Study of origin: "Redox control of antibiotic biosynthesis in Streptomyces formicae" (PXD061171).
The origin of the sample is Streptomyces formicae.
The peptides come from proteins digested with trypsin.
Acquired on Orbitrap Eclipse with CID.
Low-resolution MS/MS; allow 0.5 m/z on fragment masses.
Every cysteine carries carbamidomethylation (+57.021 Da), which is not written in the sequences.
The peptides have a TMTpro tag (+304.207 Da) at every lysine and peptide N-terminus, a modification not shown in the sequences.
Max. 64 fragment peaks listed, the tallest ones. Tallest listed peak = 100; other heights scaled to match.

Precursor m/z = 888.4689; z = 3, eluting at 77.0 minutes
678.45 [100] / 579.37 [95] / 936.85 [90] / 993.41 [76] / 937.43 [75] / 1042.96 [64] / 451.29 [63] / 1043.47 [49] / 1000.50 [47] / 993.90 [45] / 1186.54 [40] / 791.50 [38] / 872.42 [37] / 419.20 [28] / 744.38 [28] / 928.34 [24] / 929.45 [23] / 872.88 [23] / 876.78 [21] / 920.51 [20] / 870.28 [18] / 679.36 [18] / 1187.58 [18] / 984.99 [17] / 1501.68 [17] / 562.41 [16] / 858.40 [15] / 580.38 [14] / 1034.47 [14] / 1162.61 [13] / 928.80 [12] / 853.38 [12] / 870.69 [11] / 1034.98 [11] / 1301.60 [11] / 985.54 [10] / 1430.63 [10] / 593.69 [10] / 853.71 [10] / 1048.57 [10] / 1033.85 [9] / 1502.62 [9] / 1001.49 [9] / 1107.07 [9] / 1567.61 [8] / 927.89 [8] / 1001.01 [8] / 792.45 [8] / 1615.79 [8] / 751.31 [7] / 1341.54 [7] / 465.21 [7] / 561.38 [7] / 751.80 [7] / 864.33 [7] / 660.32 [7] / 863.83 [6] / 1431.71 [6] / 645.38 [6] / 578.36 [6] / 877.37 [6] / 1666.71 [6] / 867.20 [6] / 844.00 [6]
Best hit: NPEVNAAWDEANQEIVQK
Confidence: 99%
Other candidates: -
Formula: C104[13C]14H185N27[15N]4O38
Calculated monoisotopic mass: 2662.3848 Da
Intensity explained: 68%
Species: Streptomyces formicae
Peak assignments: 451.29 y_1, 579.37 y_2, 678.45 y_3, 791.50 y_4, 920.51 y_5, 1048.57 y_6, 1162.61 y_7, 419.20 b_1, 645.38 b_3, 744.38 b_4, 858.40 b_5, 465.21 b_6^2, 1000.50 b_7, 1186.54 b_8, 1301.60 b_9, 1430.63 b_10, 1501.68 b_11, 751.31 b_11^2, 1615.79 b_12, 872.42 b_13^2, 936.85 b_14^2, 993.41 b_15^2, 1042.96 b_16^2, 1107.07 b_17^2, 561.38 y_2-H2O, 562.41 y_2-NH3, 660.32 y_3-H2O, 1001.01 y_15-H2O^2, 927.89 b_14-H2O^2, 1034.47 b_16-H2O^2 or b_16-NH3^2, 580.38 y_2 iso1, 679.36 y_3 iso1, 792.45 y_4 iso1, 1187.58 b_8 iso1, 1431.71 b_10 iso1, 1502.62 b_11 iso1